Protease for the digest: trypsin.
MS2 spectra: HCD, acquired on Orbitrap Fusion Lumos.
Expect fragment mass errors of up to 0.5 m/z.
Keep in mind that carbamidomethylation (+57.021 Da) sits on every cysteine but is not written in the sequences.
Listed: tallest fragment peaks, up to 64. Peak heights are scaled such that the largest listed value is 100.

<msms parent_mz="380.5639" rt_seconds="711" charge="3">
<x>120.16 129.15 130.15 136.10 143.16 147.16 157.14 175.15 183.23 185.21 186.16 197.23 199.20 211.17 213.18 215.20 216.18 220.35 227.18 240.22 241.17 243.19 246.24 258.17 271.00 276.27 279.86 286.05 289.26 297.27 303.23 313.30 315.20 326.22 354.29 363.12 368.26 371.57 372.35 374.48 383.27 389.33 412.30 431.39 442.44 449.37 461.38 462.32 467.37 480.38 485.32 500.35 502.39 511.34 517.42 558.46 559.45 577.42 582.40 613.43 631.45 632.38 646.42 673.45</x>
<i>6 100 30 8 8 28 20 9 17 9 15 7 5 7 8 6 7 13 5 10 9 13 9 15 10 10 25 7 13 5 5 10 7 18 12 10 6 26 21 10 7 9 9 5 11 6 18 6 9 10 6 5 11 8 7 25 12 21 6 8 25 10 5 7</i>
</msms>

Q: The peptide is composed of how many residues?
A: 11 residues.

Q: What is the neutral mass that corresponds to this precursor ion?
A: Applying (m/z − 1.00728) × 3 yields 1138.670 Da.

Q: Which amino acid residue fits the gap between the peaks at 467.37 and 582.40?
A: That is a gap of 115.03, so it matches aspartate (D) (residue mass 115.03).

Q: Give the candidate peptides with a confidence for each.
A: AGKPIDPSKVK (almost certain)

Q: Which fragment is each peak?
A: y1 = 147.16, y5++ = 279.86, y5 = 558.46, y4 = 461.38, y5 isotope = 559.45, b4 = 354.29, y8++ = 442.44, b3-NH3 = 240.22, b5 = 467.37, y2 = 246.24, y6 = 673.45, y4 isotope = 462.32, b6 = 582.40, b5-H2O = 449.37

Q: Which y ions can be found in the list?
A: y1, y2, y4, y5, y6 and y8.